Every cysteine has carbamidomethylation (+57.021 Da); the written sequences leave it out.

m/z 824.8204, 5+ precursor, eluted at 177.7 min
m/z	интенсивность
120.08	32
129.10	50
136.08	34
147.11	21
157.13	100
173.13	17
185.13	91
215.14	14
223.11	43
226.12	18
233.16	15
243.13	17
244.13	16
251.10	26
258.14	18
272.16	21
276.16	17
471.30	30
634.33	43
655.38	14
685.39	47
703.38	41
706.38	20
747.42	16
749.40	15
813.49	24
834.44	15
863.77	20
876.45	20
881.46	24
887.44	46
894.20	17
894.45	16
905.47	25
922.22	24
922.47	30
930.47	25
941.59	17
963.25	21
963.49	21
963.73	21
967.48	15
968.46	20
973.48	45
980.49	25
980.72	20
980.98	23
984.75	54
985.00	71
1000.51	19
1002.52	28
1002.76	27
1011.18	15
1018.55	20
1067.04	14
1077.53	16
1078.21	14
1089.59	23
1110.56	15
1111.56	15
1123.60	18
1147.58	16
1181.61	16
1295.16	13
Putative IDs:
1) LASYLDKVQALEEANNDLENKIQDWYDKKGPAAIQ(+0.98)K 0.99
Chemical formula: C183H287N47O61
Precursor mass error: -3.5 ppm
Intensity explained: 56%
Protein's organism: Homo sapiens
Measured neutral mass: 4119.066 Da
Order not shown by the fragments: L1-A2, Y4-K7, N15-D17, N20-K21, I22-D24, W25-D27, G30-I34
Peak labels:
147.11 y1
276.16 y2
685.39 y7
813.49 y8
941.59 y9
471.30 y9++
703.38 y12++
881.46 y15++
1002.52 y17++
1067.04 y18++
1123.60 y19++
749.40 y19+++
1295.16 y22++
863.77 y22+++
887.44 y23+++
930.47 y24+++
973.48 y25+++
1011.18 y26+++
1077.53 y28+++
1110.56 y29+++
185.13 b2
272.16 b3
1018.55 b9
1089.59 b10
129.10 y1-H2O
258.14 y2-H2O
157.13 a2
223.11 internal SY-CO
226.12 internal GPA
244.13 internal DK
251.10 internal SY
136.08 Imm-Y

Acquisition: Sample origin: Homo sapiens. The sample: run type: fraction series; strain: HEK293; material: cells; dose: 250 µg peptide; fraction: 03. For digestion, trypsin was used. Tandem mass spectra were obtained by HCD.